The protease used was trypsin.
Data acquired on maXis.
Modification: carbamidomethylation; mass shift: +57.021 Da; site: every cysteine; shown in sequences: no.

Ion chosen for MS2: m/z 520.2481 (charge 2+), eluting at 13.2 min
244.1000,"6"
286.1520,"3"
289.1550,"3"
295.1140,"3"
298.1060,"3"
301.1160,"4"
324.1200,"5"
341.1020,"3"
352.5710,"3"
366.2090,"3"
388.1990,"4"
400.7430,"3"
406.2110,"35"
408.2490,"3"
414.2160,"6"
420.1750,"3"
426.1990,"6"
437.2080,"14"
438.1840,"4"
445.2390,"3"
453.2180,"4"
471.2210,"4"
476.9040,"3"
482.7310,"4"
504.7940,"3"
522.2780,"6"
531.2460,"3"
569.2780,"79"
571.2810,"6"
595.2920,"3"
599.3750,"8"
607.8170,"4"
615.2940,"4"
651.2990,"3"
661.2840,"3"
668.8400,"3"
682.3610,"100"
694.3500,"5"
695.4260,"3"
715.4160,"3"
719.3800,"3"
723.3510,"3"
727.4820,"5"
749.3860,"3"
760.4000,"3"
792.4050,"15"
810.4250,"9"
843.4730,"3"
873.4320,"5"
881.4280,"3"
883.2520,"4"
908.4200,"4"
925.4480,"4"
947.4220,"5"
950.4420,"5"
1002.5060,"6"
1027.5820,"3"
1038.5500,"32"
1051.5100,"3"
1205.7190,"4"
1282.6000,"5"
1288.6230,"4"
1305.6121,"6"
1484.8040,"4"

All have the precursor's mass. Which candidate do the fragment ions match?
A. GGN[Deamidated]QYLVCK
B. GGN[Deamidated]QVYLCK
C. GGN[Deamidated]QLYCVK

The answer is C. Ion types: b and y; matched: 4 for A, 3 for B and 6 for C.

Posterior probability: 0.99
Annotation:
  406.2110 y3
  569.2780 y4
  682.3610 y5
  810.4250 y6
  925.4480 y7
  471.2210 b5
  908.4200 y7-NH3
  301.1160 internal GN[Deamidated]Q